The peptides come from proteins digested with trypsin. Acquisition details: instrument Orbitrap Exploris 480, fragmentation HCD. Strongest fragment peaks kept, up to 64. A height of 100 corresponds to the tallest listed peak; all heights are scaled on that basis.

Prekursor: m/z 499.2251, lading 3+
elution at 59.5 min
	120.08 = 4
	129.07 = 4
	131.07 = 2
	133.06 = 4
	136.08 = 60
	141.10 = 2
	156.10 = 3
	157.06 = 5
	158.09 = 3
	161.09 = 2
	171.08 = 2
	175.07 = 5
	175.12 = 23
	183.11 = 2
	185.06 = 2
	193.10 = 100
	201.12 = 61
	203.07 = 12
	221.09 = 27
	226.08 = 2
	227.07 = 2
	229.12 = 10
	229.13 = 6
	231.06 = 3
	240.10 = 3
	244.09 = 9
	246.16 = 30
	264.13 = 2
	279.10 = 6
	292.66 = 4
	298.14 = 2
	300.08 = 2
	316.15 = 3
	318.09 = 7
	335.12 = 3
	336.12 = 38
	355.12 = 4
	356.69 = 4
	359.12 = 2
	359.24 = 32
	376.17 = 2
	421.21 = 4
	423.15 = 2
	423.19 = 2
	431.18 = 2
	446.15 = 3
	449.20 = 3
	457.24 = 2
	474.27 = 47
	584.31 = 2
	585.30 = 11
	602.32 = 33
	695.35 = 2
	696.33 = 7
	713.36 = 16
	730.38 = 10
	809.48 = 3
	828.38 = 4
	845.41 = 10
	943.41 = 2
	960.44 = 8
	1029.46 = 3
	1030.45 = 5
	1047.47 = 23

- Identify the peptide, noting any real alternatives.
  GYDISDDQQDIAR
Estimated confidence: firm
Other contenders: nothing close

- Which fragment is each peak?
  y1+ = 175.12, y2+ = 246.16, y3+ = 359.24, y4+ = 474.27, y5+ = 602.32, y6+ = 730.38, y7+ = 845.41, y8+ = 960.44, y9+ = 1047.47, b2+ = 221.09, b3+ = 336.12, b4+ = 449.20, y1-NH3+ = 158.09, y2-NH3+ = 229.13, y4-NH3+ = 457.24, y5-H2O+ = 584.31, y5-NH3+ = 585.30, y5-H2O++ = 292.66, y6-NH3+ = 713.36, y6-H2O++ = 356.69, y7-NH3+ = 828.38, y8-NH3+ = 943.41, y9-H2O+ = 1029.46, y9-NH3+ = 1030.45, a2+ = 193.10, a4+ = 421.21, int(SD-CO) = 175.07, int(IS-H2O) = 183.11, int(SD-H2O) = 185.06, int(IS) = 201.12, int(SD) = 203.07, int(DI) = 229.12, int(DD) = 231.06, int(DQ) = 244.09, int(YD) = 279.10, int(DIS-H2O) = 298.14, int(SDD-H2O) = 300.08, int(DIS) = 316.15, int(SDD) = 318.09, int(DDQ) = 359.12, int(DISD) = 431.18, int(SDDQ) = 446.15, imm(Y) = 136.08